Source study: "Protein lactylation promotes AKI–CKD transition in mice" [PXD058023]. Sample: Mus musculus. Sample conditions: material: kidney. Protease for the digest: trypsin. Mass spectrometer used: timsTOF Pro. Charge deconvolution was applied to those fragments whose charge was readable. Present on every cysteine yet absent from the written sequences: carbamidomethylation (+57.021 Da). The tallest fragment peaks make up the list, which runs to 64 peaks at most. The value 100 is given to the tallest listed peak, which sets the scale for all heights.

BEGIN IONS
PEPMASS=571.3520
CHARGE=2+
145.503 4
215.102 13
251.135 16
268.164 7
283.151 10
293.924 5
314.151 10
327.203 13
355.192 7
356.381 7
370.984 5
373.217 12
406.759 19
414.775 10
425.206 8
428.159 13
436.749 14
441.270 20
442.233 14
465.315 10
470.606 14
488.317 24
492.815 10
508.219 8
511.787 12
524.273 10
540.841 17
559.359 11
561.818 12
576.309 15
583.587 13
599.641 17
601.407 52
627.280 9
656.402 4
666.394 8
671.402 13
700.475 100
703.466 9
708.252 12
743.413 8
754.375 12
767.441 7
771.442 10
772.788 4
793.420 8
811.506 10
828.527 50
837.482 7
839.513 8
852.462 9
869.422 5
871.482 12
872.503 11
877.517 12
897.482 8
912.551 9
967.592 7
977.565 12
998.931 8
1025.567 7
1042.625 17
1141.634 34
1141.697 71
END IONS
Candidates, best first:
- VDVQVLK(+86.04)VR, 90%
Modifications: hydroxyisobutyrylation on K7 | Formula: C51H92N14O15 | Precursor error: +2.4 ppm | Bonds covered: 7 of 8 | Protein: Eukaryotic translation initiation factor 4 gamma 1 (Eif4g1, Q6NZJ6) | Stretches of unproven order: K7-V8
Explained peaks: 488.317: y3, 601.407: y4, 700.475: y5, 828.527: y6, 414.775: y6++, 1042.625: y8, 215.102: b2, 442.233: b4, 967.592: b8, 811.506: y6-NH3, 425.206: b4-NH3, 524.273: b5-NH3, 1141.697: precursor, 327.203: VQV internal